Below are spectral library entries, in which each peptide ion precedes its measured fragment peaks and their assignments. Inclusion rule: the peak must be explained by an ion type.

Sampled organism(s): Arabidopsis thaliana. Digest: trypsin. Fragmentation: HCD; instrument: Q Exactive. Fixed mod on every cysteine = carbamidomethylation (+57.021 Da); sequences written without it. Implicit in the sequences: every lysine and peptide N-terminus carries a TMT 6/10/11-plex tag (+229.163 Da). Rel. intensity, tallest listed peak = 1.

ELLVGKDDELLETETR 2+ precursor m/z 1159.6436
m/z = 1328.7932, height = 0.33, label = b8
m/z = 1214.7531, height = 0.42, label = b7 iso1
m/z = 1213.7517, height = 0.31, label = b7
m/z = 1151.1471, height = 1.00, label = precursor-NH3^2+
m/z = 1106.5453, height = 0.49, label = y9 iso1
m/z = 1105.5331, height = 0.47, label = y9
m/z = 990.5106, height = 0.73, label = y8
m/z = 861.4584, height = 0.22, label = y7
m/z = 684.4510, height = 0.50, label = b4
m/z = 585.3805, height = 0.86, label = b3
m/z = 557.3893, height = 0.14, label = a3
m/z = 506.2579, height = 0.41, label = y4
m/z = 472.2954, height = 0.60, label = b2
m/z = 444.3012, height = 0.18, label = a2
m/z = 359.2124, height = 0.75, label = b1
m/z = 331.2160, height = 0.16, label = a1
m/z = 276.1663, height = 0.71, label = y2
m/z = 230.1696, height = 0.71, label = tag ion
m/z = 175.1188, height = 0.35, label = y1
Estimated confidence: 99%